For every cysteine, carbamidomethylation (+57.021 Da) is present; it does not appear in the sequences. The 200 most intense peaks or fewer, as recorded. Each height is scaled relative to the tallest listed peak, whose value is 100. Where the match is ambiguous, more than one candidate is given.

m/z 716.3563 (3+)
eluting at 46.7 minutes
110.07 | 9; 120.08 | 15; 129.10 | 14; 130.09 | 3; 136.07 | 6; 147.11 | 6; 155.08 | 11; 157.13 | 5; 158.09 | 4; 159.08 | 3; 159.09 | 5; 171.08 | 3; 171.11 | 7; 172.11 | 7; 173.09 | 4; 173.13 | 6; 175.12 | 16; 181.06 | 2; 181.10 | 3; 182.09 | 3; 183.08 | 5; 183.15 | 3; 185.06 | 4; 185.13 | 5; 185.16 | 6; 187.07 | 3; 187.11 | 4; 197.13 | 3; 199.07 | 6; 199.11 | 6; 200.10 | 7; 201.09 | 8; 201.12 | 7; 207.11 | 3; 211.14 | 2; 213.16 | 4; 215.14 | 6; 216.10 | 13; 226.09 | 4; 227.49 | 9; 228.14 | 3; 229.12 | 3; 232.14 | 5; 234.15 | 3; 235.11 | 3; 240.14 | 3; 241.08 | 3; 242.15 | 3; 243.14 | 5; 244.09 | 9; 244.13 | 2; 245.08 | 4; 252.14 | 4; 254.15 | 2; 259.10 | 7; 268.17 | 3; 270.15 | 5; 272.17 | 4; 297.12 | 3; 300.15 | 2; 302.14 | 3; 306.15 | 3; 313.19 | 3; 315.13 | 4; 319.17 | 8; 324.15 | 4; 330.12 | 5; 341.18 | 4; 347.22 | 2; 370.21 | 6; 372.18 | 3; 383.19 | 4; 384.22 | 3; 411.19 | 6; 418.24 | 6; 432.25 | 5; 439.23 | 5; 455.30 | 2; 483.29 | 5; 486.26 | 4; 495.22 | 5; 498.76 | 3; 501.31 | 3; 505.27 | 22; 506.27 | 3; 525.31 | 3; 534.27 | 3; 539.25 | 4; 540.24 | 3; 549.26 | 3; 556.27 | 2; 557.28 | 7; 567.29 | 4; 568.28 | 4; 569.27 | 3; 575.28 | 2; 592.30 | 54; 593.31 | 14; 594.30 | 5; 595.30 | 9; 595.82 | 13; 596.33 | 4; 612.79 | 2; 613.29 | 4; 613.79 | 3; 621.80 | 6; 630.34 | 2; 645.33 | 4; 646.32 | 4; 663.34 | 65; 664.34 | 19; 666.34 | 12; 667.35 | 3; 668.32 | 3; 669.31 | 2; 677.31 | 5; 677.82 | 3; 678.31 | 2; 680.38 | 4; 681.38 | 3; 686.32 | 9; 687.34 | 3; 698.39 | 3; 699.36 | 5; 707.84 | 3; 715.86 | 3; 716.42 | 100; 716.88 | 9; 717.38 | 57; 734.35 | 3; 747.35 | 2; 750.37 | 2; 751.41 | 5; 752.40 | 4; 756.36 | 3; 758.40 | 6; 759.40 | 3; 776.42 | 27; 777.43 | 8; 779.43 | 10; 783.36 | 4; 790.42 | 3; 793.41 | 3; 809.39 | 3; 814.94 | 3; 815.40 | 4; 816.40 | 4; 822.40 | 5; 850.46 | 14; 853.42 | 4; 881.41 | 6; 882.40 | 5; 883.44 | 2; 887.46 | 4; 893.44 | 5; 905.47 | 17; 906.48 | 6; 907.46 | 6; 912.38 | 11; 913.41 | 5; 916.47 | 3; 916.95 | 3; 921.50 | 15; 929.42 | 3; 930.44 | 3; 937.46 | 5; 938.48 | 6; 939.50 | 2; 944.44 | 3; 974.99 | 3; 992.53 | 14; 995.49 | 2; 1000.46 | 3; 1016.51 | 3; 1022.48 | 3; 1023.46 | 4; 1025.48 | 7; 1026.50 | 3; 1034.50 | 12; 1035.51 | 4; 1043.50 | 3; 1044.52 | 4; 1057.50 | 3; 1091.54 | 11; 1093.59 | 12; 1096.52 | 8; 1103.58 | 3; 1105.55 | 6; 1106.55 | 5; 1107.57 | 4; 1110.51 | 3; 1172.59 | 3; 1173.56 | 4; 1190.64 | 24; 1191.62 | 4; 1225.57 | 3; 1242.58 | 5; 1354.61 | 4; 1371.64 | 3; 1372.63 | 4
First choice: QADLEKDELAEELASSVSGR
Assignment confidence: confident, 99%
PTMs: none | Precursor error: +3.8 ppm | Bonds covered: 14 of 19 | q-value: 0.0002 | Protein's organism: Bos taurus | Observed mass: 2146.047 Da
Peaks accounted for: internal LA-CO 157.13, y1-NH3+ 158.09, internal AS 159.08, a2+ 172.11, internal AE-CO 173.09, y1+ 175.12, b2-H2O+ 182.09, b2-NH3+ 183.08, internal LA 185.13, internal AD 187.07, internal SV 187.11, b2+ 200.10, internal AE 201.09, internal DL-CO 201.12, internal DL 229.12, y2+ 232.14, y5-H2O++ 244.13, b3-H2O+ 297.12, y3-NH3+ 302.14, b3+ 315.13, y3+ 319.17, b4-NH3+ 411.19, y4+ 418.24, internal DLEK 486.26, y5+ 505.27, y5+ iso1 506.27, b5-H2O+ 539.25, b10++ 557.28, y6-NH3+ 575.28, y6+ 592.30, y6+ iso1 593.31, b11-H2O++ 612.79, b11-NH3++ 613.29, b11-NH3++ iso1 613.79, b11++ 621.80, y7-H2O+ 645.33, y7-NH3+ 646.32, y7+ 663.34, y7+ iso1 664.34, b6-NH3+ 668.32, b12-H2O++ 677.31, b12++ 686.32, b13-NH3++ 734.35, y8+ 776.42, y8+ iso1 777.43, b7-NH3+ 783.36, y9-H2O+ 887.46, y9+ 905.47, y9+ iso1 906.48, b8-NH3+ 912.38, y17++ 916.95, b8+ 929.42, y10-H2O+ 1016.51, b9-NH3+ 1025.48, y10+ 1034.50, b10-NH3+ 1096.52, y11+ 1105.55, y11+ iso1 1106.55, b11-NH3+ 1225.57, b11+ 1242.58, b12-NH3+ 1354.61, b12+ 1371.64, b12+ iso1 1372.63

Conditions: Derived from Bos taurus. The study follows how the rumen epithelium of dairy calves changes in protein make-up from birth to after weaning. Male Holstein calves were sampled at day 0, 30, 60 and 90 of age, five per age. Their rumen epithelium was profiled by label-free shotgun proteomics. The peptides result from digestion with trypsin. Fragmentation was carried out by HCD, with Q Exactive HF as the instrument.